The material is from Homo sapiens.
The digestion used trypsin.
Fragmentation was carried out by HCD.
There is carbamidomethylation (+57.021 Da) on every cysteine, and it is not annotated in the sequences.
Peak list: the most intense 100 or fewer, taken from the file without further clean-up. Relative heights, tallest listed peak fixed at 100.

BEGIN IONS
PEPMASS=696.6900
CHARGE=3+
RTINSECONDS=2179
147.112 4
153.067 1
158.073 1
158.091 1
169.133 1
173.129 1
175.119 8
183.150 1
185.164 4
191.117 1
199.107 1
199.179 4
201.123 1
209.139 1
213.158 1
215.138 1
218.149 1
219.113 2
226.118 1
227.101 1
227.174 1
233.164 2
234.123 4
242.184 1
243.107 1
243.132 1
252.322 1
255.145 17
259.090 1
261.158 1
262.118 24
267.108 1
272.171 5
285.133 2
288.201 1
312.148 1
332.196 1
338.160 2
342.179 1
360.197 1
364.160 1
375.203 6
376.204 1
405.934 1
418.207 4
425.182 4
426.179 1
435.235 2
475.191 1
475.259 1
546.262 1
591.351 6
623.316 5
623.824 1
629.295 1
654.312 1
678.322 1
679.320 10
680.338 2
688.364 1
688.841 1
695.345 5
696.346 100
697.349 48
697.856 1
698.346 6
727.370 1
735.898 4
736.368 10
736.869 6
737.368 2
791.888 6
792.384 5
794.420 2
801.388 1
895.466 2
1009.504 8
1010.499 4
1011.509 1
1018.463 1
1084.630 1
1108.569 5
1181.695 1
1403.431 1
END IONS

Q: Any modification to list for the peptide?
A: Yes, specifically carbamylation on the N-terminus.

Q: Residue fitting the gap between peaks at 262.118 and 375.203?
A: Here the gap is 113.085, a match for leucine or isoleucine (L/I) with its residue mass of 113.084.

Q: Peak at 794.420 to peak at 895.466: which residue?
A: The gap is 101.046, which matches threonine (T), residue mass 101.048.

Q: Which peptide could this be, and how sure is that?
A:
1. [+43.0058]-AFLIEPEHVNTVGYGKDR - 99%

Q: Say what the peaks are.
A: 158.091 [y1-NH3], 173.129 [internal TV-CO], 175.119 [y1], 199.107 [internal EP-CO], 199.179 [internal LI-CO], 201.123 [internal TV], 215.138 [internal IE-CO], 227.101 [internal EP], 227.174 [internal LI], 233.164 [internal FL-CO], 234.123 [a2], 243.132 [internal IE], 261.158 [internal FL], 262.118 [b2], 267.108 [internal EH], 364.160 [internal PEH], 375.203 [b3], 376.204 [b3 isotope], 475.259 [y4], 623.316 [y11++], 678.322 [y6-NH3], 679.320 [y12-NH3++], 688.364 [b12-H2O++], 688.841 [b12-NH3++], 727.370 [y13-H2O++], 736.368 [y13++], 736.869 [y13++ isotope], 737.368 [y13++ 2nd isotope], 791.888 [y14-H2O++], 792.384 [y14-H2O++ isotope], 794.420 [y7], 895.466 [y8], 1009.504 [y9], 1010.499 [y9 isotope], 1011.509 [y9 2nd isotope], 1108.569 [y10]

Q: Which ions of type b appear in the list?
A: b2 and b3.

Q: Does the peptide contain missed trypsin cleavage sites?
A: The sequence shows 1: after K16.

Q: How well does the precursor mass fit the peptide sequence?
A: That is an error of +2.2 ppm, since the calculated m/z is 696.6885.